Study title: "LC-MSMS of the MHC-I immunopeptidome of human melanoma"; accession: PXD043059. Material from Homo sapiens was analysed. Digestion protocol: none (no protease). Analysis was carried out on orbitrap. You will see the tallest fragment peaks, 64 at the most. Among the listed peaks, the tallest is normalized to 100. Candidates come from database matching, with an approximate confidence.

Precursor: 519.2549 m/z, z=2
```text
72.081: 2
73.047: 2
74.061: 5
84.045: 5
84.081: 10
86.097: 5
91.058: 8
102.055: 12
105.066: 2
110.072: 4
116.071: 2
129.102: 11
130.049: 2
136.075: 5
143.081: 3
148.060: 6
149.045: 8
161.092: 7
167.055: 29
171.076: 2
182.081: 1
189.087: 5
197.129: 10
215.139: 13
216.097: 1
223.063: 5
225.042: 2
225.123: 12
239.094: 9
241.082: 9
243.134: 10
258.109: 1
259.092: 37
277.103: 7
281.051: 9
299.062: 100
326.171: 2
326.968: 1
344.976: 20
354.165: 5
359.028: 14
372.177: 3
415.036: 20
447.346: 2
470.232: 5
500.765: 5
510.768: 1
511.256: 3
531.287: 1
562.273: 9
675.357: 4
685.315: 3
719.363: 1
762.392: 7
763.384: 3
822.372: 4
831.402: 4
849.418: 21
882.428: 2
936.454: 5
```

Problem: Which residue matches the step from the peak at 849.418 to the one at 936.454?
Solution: Observed 87.036, residue mass 87.032, matched to serine (S).

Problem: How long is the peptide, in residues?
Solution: Its length is 9 residues.

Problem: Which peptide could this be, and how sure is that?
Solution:
#1 TSSSISRHY: firm

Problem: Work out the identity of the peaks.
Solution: 74.061 [a1]; 86.097 [imm. L/I]; 110.072 [imm. H]; 136.075 [imm. Y]; 161.092 [a2]; 171.076 [b2-H2O]; 182.081 [y1]; 189.087 [b2]; 258.109 [b3-H2O]; 562.273 [y4]; 675.357 [y5]; 719.363 [b7]; 762.392 [y6]; 831.402 [y7-H2O]; 849.418 [y7]; 936.454 [y8]